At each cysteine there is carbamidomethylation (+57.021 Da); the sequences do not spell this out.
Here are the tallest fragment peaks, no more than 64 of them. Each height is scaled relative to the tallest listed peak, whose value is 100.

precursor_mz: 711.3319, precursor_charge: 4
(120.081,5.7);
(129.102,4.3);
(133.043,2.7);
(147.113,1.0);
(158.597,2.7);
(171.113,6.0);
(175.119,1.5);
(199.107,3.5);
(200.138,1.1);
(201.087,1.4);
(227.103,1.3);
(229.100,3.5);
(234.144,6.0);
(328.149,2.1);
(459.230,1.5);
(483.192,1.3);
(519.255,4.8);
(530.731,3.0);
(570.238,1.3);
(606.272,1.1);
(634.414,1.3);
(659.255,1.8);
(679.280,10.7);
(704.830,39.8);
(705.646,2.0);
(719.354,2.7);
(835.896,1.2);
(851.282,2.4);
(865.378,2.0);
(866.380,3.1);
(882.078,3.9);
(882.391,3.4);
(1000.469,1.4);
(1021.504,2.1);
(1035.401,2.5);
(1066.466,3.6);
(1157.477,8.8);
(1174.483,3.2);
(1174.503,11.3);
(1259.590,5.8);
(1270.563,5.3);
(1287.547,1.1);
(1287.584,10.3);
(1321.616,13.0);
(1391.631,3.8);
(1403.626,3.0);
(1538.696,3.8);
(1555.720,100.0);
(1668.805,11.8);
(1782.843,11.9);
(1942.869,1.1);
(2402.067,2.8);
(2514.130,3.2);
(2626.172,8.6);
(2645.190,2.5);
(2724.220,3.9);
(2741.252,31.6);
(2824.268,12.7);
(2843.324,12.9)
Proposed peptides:
1. TPELKEDSCNLFSGNESSKLENESK - 0.99
Modifications: only the fixed ones
Elemental formula: C117H188N32O48S
Calculated mass: 2841.2974 Da
Precursor mass error: +0.4 ppm
Matched intensity: 78%
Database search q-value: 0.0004
From protein: Coiled-coil domain-containing protein 186 (CCDC186, Q7Z3E2)
Protein positions: 19-43
Protein's organism: Homo sapiens
Stretches of unproven order: K5-S8, G14-E16, S17-K19, E21-E23
Fragment matches:
120.081: imm F
129.102: y1-H2O+
133.043: imm C(cam)
147.113: y1+
171.113: a2+
199.107: b2+
227.103: internal PE
234.144: y2+
328.149: b3+
459.230: y8-NH3++
530.731: b9++
606.272: y5+
704.830: y13++
719.354: y6+
882.078: y23+++
1021.504: y9+
1157.477: b10-NH3+
1174.503: b10+
1259.590: a11+
1270.563: b11-NH3+
1287.584: b11+
1321.616: y12+
1391.631: y13-NH3+
1538.696: y14-NH3+
1555.720: y14+
1668.805: y15+
1782.843: y16+
1942.869: y17+
2402.067: y21+
2626.172: y23-H2O+
2724.220: y24-NH3+
2741.252: y24+

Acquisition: Organism: Homo sapiens. The study identifies interaction partners of the ER protein PDZD8 and of Protrudin (ZFYVE27) to characterise an ER–late endosome membrane contact site. Endogenous proteins were immunoprecipitated from crosslinked HCT116 cells with anti-PDZD8 or anti-Protrudin antibodies, or without antibody as control, in three biological replicates each, and analysed by label-free mass spectrometry. Enzymatic digestion was performed using trypsin. MS/MS acquired on Q Exactive Plus. Where isotope peaks gave a fragment's charge, it was converted to its singly charged m/z.